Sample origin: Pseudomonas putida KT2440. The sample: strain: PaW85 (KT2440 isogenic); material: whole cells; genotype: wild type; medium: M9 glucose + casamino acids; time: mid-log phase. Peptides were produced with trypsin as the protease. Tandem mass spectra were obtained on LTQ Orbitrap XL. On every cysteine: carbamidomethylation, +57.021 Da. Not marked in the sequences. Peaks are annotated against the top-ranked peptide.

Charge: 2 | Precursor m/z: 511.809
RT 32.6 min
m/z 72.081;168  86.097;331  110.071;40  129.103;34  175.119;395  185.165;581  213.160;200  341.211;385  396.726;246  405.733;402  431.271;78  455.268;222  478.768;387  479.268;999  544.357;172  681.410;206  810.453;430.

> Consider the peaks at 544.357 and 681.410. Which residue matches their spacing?
Delta = 137.053; match: histidine (H) (residue mass 137.059).

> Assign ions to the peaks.
y1 +R = 175.119 | y3 +QK = 431.271 | y4 +L = 544.357 | y5 +H = 681.410 | y5(2+) = 341.211 | y6 +E = 810.453 | y6(2+) = 405.733 | y7(2+) +V = 455.268 | b2 +LV = 213.160 | y6-H2O(2+) = 396.726 | a2 = 185.165 | imm. V = 72.081 | imm. L/I = 86.097 | imm. H = 110.071

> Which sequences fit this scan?
LVEHLQKR
Probability correct: 0.99

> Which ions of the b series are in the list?
b2.

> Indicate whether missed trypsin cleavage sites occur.
1 altogether: after K7.